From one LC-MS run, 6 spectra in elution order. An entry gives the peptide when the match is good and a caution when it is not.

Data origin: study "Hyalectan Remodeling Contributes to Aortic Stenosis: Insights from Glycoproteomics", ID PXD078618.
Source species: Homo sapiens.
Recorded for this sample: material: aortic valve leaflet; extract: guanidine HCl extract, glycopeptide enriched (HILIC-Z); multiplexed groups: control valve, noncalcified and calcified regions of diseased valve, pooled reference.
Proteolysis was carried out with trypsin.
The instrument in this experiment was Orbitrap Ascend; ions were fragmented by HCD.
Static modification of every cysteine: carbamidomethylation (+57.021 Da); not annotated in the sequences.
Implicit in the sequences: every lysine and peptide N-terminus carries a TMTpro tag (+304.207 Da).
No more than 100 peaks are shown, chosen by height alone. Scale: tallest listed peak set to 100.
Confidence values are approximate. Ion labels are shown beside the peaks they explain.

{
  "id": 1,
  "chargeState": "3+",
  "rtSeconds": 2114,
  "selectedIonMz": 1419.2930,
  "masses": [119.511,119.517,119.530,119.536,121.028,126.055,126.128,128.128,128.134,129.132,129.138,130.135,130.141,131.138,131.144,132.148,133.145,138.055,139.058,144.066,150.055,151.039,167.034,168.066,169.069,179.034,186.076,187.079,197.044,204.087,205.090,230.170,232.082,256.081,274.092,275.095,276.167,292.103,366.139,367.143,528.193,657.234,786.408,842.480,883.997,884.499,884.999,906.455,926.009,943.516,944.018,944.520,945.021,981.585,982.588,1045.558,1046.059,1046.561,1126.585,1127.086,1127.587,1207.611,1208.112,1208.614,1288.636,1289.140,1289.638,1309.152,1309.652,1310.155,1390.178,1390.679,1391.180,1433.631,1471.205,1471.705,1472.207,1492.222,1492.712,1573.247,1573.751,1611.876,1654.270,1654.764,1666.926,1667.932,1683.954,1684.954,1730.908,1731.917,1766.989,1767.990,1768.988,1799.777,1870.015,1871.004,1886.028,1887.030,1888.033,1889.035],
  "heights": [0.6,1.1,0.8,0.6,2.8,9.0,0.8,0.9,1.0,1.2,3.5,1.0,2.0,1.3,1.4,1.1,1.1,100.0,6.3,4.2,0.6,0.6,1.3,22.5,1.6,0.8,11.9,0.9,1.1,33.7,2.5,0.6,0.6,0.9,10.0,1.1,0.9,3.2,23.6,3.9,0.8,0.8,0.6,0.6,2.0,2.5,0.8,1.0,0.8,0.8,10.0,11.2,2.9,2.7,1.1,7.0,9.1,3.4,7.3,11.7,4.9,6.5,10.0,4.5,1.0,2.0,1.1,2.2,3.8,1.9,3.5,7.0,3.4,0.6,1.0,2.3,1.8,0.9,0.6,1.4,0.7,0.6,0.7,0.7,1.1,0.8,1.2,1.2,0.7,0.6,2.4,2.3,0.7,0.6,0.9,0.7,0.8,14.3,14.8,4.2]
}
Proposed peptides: none found
Observed mass: 4254.857 Da

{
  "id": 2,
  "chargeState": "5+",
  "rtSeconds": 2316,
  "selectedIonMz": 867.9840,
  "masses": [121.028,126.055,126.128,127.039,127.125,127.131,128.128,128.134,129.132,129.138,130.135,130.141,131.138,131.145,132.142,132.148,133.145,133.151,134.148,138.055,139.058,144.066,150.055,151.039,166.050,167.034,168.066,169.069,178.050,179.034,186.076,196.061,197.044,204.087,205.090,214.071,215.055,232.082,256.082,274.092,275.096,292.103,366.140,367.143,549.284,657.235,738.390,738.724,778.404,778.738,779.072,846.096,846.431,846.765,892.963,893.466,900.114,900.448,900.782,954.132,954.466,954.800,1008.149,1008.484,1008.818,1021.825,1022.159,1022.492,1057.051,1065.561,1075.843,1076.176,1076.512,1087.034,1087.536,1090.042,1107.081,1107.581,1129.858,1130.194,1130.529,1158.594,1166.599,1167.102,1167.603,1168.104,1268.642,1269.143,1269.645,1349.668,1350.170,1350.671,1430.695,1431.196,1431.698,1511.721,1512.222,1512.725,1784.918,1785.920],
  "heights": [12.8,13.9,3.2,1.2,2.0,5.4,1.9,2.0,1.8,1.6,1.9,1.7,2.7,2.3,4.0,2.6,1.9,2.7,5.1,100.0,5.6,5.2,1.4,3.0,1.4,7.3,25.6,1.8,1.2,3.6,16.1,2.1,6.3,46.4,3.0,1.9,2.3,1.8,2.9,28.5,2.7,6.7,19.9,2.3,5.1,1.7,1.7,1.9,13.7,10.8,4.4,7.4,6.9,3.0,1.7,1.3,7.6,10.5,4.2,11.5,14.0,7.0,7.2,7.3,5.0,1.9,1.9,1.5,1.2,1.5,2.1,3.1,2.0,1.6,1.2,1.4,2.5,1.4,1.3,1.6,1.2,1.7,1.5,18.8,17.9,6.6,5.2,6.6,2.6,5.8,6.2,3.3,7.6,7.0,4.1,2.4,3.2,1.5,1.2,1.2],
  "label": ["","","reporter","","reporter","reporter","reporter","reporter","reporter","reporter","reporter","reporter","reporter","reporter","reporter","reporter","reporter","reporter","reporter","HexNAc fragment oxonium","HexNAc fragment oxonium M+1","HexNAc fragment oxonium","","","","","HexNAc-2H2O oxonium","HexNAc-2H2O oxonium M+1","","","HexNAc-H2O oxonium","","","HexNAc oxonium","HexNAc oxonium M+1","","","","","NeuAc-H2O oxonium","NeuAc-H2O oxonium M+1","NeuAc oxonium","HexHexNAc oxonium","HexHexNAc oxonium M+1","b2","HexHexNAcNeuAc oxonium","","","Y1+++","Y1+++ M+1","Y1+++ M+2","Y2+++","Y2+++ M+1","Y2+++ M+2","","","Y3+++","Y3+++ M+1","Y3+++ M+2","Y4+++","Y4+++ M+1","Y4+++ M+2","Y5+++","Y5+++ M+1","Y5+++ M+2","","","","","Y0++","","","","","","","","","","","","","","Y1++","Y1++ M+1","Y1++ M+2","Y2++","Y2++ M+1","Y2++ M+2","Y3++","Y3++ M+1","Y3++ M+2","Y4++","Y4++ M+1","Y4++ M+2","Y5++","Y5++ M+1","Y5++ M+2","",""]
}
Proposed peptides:
* EDALN(HexNAc4Hex5NeuAc2)ETRESETK with an M+1 precursor, probability 90%
Observed mass: 4334.884 Da (M+1 peak)

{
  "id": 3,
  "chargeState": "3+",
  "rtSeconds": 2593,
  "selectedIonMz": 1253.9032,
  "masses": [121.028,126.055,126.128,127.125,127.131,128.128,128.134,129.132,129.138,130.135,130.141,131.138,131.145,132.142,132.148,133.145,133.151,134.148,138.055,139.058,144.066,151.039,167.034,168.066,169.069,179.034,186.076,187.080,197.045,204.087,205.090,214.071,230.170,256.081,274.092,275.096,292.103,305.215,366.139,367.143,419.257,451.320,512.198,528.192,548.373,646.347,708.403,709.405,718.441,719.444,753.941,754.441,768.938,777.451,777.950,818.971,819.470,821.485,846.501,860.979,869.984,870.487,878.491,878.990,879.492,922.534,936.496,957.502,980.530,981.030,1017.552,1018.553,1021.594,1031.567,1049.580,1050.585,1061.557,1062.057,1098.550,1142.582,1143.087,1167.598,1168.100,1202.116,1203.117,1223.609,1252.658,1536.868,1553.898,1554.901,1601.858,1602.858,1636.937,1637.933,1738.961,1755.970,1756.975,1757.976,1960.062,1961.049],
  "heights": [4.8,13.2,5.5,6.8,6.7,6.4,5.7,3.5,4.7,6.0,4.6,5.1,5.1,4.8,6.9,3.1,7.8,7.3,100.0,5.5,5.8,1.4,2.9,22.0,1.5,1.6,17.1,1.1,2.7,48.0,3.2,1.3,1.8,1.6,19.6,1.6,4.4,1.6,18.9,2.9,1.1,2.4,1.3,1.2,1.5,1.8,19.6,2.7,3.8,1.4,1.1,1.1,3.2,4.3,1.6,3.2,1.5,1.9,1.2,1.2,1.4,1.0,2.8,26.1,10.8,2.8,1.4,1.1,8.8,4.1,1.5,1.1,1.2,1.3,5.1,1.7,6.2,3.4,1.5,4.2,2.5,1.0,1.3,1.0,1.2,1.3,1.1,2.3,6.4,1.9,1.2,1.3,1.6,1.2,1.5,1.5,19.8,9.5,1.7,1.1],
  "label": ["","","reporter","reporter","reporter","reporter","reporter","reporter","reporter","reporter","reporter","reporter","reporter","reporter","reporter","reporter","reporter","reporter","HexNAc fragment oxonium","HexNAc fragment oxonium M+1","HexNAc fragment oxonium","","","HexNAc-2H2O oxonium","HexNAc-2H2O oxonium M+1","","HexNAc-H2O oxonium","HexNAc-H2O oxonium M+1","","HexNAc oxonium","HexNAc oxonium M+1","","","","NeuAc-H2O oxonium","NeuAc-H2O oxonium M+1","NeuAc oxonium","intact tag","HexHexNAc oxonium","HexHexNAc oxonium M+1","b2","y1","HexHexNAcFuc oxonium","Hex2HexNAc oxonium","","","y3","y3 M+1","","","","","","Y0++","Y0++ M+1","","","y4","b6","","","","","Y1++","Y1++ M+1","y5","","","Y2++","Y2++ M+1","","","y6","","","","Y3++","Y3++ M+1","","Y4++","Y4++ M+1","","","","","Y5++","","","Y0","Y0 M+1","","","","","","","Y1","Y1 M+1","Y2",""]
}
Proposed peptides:
* GGNVTLPCK, glycosylated (about 2206 Da of glycan, composition uncertain), probability 90%
Observed mass: 3758.688 Da

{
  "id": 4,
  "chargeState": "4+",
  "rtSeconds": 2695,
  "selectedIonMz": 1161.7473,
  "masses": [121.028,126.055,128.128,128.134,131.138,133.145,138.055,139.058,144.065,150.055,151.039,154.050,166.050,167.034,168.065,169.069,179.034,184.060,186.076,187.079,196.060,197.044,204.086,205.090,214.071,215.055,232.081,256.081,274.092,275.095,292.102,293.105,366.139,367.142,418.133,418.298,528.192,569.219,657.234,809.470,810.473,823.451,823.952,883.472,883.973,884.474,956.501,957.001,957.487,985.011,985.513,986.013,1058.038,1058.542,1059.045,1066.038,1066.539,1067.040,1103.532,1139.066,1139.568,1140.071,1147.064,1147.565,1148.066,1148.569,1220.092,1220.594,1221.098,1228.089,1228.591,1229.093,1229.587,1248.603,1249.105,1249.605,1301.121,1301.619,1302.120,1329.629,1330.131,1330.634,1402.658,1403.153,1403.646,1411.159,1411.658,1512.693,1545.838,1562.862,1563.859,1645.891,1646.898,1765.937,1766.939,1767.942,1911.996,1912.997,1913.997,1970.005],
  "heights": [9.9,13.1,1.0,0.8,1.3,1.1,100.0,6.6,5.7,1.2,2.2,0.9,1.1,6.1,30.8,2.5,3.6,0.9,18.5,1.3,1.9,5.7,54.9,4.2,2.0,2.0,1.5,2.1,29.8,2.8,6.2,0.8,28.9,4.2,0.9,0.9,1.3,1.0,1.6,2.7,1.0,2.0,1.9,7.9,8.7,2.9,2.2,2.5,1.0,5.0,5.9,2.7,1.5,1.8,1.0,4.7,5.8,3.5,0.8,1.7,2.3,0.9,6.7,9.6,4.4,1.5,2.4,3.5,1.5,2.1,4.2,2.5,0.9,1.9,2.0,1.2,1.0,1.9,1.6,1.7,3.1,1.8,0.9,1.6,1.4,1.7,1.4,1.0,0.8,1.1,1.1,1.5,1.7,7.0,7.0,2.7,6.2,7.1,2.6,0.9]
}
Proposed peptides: unidentified
Observed mass: 4642.960 Da

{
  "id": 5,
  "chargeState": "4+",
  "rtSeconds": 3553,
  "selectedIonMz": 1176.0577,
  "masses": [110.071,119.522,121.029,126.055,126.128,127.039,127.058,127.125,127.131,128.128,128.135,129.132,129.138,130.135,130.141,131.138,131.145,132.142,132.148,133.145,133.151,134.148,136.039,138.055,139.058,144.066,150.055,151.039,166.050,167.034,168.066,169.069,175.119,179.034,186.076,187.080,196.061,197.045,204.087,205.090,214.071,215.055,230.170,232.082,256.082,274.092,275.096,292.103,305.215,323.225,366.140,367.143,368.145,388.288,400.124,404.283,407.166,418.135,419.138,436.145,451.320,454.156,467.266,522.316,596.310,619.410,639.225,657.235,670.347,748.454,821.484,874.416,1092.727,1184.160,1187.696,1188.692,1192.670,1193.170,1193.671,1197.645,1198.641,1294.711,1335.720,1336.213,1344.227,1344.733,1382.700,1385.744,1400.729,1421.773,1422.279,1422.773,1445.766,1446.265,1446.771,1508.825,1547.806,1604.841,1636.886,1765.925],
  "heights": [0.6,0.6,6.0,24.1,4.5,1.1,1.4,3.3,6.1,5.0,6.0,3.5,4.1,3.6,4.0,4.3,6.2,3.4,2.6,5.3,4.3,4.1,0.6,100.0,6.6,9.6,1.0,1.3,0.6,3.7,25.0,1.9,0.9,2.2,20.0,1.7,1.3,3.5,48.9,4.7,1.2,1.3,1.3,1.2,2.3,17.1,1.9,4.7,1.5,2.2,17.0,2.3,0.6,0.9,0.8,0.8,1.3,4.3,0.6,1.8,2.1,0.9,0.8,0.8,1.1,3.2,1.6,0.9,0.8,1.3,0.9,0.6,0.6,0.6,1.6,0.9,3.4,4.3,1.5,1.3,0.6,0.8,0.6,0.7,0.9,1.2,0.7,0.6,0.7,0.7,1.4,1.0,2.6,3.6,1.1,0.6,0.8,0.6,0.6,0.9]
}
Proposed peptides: unknown
Observed mass: 4700.202 Da

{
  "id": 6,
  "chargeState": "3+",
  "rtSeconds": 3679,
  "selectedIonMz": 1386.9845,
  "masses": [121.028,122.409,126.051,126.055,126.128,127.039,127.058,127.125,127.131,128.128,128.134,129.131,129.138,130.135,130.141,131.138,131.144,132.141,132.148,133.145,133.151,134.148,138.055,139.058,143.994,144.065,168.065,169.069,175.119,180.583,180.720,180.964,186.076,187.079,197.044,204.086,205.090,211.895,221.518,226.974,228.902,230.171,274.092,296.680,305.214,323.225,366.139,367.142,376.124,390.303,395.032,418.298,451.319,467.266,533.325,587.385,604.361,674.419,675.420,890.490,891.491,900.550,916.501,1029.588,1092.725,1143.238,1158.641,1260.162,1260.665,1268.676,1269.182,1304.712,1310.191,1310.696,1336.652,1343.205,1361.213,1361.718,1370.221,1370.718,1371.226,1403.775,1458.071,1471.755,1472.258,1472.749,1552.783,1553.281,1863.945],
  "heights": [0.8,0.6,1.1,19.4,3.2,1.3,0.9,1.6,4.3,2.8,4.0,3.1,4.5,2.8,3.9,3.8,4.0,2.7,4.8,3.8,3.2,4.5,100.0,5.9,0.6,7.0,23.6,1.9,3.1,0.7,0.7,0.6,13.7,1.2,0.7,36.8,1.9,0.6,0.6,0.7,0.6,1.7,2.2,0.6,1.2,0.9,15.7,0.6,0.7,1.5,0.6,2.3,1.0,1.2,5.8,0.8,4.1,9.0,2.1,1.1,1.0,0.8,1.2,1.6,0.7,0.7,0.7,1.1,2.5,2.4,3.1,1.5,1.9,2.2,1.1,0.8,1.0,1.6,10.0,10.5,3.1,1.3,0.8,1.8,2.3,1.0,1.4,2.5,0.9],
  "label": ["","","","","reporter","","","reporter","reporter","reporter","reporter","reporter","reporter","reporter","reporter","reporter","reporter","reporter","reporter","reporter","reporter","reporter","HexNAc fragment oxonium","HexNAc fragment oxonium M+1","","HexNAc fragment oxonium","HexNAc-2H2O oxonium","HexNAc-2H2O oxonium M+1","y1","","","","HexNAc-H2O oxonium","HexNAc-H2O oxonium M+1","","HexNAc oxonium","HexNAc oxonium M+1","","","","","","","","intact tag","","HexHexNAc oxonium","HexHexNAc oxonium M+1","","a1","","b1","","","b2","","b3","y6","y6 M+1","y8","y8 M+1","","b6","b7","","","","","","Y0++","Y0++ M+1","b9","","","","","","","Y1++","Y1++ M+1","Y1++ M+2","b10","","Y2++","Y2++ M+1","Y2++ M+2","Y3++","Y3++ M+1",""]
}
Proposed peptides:
* LDAPTNLQFVN(HexNAc4Hex5)ETDSTVLVR, probability 90%
Observed mass: 4157.932 Da